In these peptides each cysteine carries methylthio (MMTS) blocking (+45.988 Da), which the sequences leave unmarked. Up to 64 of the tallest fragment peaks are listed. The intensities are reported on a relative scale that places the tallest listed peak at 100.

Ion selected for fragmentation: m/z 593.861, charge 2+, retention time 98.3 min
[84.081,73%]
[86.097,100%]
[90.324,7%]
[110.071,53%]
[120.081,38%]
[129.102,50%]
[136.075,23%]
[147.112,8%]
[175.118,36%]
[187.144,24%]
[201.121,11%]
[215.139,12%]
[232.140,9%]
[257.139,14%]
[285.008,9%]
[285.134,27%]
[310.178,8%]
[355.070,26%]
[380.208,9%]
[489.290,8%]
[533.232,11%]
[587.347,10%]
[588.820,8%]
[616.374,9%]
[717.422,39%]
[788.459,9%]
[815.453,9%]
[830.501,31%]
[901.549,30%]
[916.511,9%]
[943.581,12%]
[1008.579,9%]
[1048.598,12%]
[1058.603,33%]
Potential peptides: {"KDILTINLTR": 0.99}
PTMs: none
Elemental formula: C52H95N15O16
Intensity explained: 43%
Taxon: Saccharomyces cerevisiae
Observed mass: 1185.707 Da
Explained peaks: y1 175.118, y5 616.374, y6 717.422, y7 830.501, y8 943.581, y9 1058.603, K-NH3 immonium 84.081, L/I immonium 86.097

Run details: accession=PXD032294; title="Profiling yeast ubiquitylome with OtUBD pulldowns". Biological source: Saccharomyces cerevisiae. Sample details: material: whole cell lysate, affinity pulldown eluate; medium: YPD; time: mid-exponential phase. Protease for the digest: trypsin. Mass spectrometer: Q Exactive.